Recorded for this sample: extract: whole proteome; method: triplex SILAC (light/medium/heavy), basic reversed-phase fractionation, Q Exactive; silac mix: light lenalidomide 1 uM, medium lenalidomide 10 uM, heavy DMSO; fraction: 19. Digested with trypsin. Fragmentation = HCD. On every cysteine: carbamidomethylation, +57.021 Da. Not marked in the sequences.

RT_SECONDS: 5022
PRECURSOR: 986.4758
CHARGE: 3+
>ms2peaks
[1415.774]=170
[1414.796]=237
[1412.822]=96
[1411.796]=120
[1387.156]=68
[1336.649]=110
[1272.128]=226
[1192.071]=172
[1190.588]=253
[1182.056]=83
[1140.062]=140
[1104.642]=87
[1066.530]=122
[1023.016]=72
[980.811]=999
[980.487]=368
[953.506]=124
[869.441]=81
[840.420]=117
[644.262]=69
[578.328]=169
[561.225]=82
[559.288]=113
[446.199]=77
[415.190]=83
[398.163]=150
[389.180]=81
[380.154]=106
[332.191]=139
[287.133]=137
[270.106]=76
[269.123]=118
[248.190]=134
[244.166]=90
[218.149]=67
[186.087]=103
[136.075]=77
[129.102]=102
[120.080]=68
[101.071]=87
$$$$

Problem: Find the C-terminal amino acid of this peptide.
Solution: Lysine, K.

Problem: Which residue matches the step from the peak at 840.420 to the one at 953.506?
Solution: Subtraction gives 113.086, which matches the residue mass of leucine or isoleucine (L/I) (113.084).

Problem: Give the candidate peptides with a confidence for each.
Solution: QGTQYTFSSIEREEYGKLFDFVNAK - very strong, 99%

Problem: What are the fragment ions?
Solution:
mz,ion
101.071,a1
120.080,imm(F)
129.102,y1-H2O
136.075,imm(Y)
186.087,b2
218.149,y2
269.123,b3-H2O
270.106,b3-NH3
287.133,b3
332.191,y3
398.163,b4-NH3
415.190,b4
561.225,b5-NH3
578.328,y5
840.420,y7
953.506,y8
980.811,precursor-NH3+++
1023.016,y17++
1066.530,y18++
1140.062,y19++
1190.588,y20++
1272.128,y21++

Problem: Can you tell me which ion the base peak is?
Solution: The ion precursor-NH3+++ gives the peak at m/z 980.811; it corresponds to the whole peptide after loss of ammonia.

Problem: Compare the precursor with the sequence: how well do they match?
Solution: The error is -6.3 ppm relative to the theoretical m/z of 986.4820.